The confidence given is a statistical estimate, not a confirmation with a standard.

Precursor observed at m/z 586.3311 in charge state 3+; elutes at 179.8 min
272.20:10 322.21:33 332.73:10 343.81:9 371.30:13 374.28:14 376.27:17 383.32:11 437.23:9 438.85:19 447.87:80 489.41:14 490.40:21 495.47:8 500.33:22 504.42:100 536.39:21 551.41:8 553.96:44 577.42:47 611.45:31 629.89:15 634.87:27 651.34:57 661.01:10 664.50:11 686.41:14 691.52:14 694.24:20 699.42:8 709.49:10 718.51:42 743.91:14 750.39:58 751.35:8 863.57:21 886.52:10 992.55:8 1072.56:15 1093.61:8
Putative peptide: [+229.1629]-LHALTELVDVDFR [99%]
PTMs: a TMT 6/10/11-plex tag on the N-terminus
Elemental formula: C77[13C]4H130N19[15N]O23
Mass error: -0.4 ppm
Share of listed intensity explained: 67%
Bond coverage: 9 of 12
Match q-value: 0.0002
Protein: Centrosomal protein of 72 kDa (CEP72, Q9P209)
Residues: 97-109
Protein's organism: Homo sapiens
Measured neutral mass: 1755.971 Da
Order taken from the database: L1-A3, F12-R13
Peaks accounted for:
| m/z | ion |
|---|---|
| 322.21 | y2 |
| 332.73 | b4++ |
| 383.32 | b5++ |
| 437.23 | y3 |
| 438.85 | b6-H2O++ |
| 447.87 | b6++ |
| 495.47 | b7-H2O++ |
| 504.42 | b7++ |
| 536.39 | y4 |
| 551.41 | b3 |
| 553.96 | b8++ |
| 611.45 | b9++ |
| 651.34 | y5 |
| 661.01 | b10++ |
| 664.50 | b4 |
| 709.49 | b11-H2O++ |
| 718.51 | b11++ |
| 750.39 | y6 |
| 751.35 | y6 iso1 |
| 863.57 | y7 |
| 992.55 | y8 |
| 1093.61 | y9 |

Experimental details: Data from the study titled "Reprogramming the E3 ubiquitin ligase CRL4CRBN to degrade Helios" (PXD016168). The biological material was derived from Homo sapiens. Experimental condition: run type: fraction series; strain: Jurkat; material: cells; health: T-cell acute lymphoblastic leukemia cell line; time: 4 hours; tmt channels: vehicle (DMSO) x3, ALV1 1 µM, ALV2 1 µM; fraction: 23. The digestion used trypsin. Recorded with CID fragmentation (instrument: Orbitrap Fusion Lumos). Low-resolution MS/MS; allow 0.5 m/z on fragment masses.